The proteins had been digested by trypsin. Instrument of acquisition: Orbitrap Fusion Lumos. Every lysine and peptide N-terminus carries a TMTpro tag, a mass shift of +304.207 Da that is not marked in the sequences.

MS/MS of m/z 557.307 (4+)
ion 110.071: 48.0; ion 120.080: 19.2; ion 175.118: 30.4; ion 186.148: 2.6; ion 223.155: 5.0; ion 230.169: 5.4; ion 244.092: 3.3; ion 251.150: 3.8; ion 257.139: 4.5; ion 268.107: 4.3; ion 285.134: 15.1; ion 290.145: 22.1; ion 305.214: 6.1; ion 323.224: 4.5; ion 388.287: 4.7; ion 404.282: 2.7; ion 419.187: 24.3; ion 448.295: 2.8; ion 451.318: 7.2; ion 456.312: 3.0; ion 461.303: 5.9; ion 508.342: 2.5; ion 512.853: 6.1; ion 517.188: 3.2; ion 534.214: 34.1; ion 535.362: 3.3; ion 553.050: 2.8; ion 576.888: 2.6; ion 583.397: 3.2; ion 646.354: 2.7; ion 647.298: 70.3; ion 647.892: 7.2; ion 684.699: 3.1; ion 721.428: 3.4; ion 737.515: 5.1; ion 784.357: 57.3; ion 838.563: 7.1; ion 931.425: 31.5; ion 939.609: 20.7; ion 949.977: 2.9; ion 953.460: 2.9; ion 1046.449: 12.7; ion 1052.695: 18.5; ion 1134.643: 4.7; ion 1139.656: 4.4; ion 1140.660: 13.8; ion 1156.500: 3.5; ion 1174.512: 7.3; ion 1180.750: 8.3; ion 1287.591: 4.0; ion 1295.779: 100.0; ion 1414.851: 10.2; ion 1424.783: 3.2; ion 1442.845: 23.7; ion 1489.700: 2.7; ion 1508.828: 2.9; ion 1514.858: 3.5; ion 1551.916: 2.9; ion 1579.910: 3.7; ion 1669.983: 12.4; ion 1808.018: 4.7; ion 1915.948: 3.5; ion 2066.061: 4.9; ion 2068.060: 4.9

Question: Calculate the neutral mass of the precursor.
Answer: Computed: 2225.199 Da. Method: (m/z − 1.00728) × 4.

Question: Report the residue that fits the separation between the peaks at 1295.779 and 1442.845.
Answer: They sit 147.066 apart, and that matches phenylalanine (F) (residue mass 147.068).

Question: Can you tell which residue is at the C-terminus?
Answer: R = arginine.

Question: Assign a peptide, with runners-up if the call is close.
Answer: KTTLQDFHLDEDR, 0.99

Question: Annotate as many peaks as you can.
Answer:
110.071	H immonium
120.080	F immonium
175.118	y1
223.155	internal HL-CO
244.092	internal QD
251.150	internal HL
257.139	internal FH-CO
285.134	internal FH
290.145	y2
305.214	whole tag
419.187	y3
461.303	b3-H2O^2
517.188	y4-NH3
534.214	y4
553.050	prec-NH3^4
646.354	b11^3
647.298	y5
684.699	b12^3
737.515	b1
784.357	y6
838.563	b2
931.425	y7
939.609	b3
1046.449	y8
1052.695	b4
1156.500	y9-H2O
1174.512	y9
1180.750	b5
1287.591	y10
1295.779	b6
1414.851	a7
1442.845	b7
1489.700	y12
1551.916	a8
1579.910	b8
1808.018	b10

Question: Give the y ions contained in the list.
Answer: y1, y2, y3, y4, y5, y6, y7, y8, y9, y10 and y12.

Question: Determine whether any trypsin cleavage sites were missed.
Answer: Missed after K1; count 1.

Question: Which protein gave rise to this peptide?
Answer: Pigment epithelium-derived factor (Serpinf1, P97298), residues 224 to 236.

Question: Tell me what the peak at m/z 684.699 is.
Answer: m/z 684.699: b12^3, the first 12 residues (KTTLQDFHLDED), charge 3+.